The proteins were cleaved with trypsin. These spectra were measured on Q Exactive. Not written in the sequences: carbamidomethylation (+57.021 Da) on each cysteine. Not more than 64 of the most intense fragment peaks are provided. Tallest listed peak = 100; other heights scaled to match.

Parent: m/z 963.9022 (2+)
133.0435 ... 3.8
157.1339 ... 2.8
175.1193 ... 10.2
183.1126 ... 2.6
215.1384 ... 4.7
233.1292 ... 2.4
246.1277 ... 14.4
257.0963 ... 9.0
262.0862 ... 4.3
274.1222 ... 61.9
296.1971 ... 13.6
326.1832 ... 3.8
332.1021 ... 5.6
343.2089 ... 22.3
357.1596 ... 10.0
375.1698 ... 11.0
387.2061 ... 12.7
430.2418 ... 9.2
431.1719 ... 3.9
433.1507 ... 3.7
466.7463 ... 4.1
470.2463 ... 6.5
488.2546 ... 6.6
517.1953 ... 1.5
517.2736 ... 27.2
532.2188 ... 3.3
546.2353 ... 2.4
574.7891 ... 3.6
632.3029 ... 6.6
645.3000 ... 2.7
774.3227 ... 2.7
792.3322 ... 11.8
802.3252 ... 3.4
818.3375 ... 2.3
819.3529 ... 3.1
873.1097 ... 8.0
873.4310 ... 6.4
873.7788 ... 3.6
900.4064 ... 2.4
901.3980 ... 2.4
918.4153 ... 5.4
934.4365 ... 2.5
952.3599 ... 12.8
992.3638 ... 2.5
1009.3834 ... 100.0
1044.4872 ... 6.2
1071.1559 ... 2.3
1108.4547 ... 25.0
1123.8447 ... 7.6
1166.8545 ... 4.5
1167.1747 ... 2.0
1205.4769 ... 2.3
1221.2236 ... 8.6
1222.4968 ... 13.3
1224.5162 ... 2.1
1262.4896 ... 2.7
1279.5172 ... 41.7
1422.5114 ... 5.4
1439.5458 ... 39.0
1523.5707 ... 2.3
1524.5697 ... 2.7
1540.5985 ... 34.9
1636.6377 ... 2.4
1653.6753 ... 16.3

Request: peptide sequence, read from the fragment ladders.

The precursor ion at m/z 963.9022 carries charge 2+, so its neutral mass is 1925.790 Da.

y series | from C-terminus | start H2O + H+ (19.018):
y1 175.1193: +156.1015 = R
y3 343.2089: +168.0896 = a gap that could be A + P
y4 430.2418: +87.0329 = S
y5 517.2736: +87.0318 = S
y6 632.3029: +115.0293 = D
y7 792.3322: +160.0293 = C(+57.02)
y8 952.3599: +160.0277 = C(+57.02)
y9 1009.3834: +57.0235 = G
y10 1108.4547: +99.0713 = V
y11 1222.4968: +114.0421 = N
y12 1279.5172: +57.0204 = G
y13 1439.5458: +160.0286 = C(+57.02)
y14 1540.5985: +101.0527 = T
y15 1653.6753: +113.0768 = L/I
Last y -> MH+ (whole peptide): 273.12 = a gap that could be C(+57.02) + L/I, or S + W

The b-ion series, read from the N-terminus, with a start of 1.007 (one proton):
b2 274.1222: +273.1149 = a gap that could be C(+57.02) + L/I, or S + W
b3 387.2061: +113.0839 = L/I
b4 488.2546: +101.0485 = T
b ion 819.3529: +331.0983 = a stretch of undetermined residues
b ion 918.4153: +99.0624 = V

So far the sequence reads (273.1149 Da)LTCGNVGCCDSS(168.0896 Da)R, with masses in place of the unread parts. L is written for L/I.

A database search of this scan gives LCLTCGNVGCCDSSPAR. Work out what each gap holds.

273.1149 = LC[+57.0215] (calculated 273.115)
168.0896 = PA (calculated 168.090)
Its calculated mass is 1925.785 Da, and the precursor gives 1925.790.

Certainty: very high, 99%
Peak labels: immonium C(cam) = 133.0435; y1 = 175.1193; int. LT = 215.1384; a2 = 246.1277; int. TC = 262.0862; b2 = 274.1222; y3-NH3 = 326.1832; int. CGN = 332.1021; y3 = 343.2089; int. CLT-H2O = 357.1596; int. CLT = 375.1698; b3 = 387.2061; y4 = 430.2418; int. CGNV = 431.1719; int. TCGN = 433.1507; b4-H2O = 470.2463; b4 = 488.2546; y5 = 517.2736; y6 = 632.3029; y7-H2O = 774.3227; y7 = 792.3322; b7-NH3 = 802.3252; y15-H2O++ = 818.3375; b7 = 819.3529; b8-H2O = 900.4064; b8-NH3 = 901.3980; b8 = 918.4153; y8 = 952.3599; y9-NH3 = 992.3638; y9 = 1009.3834; y10 = 1108.4547; y11-NH3 = 1205.4769; y11 = 1222.4968; y12-NH3 = 1262.4896; y12 = 1279.5172; y13-NH3 = 1422.5114; y13 = 1439.5458; y14-NH3 = 1523.5707; y14-NH3 isotope = 1524.5697; y14 = 1540.5985; y15 = 1653.6753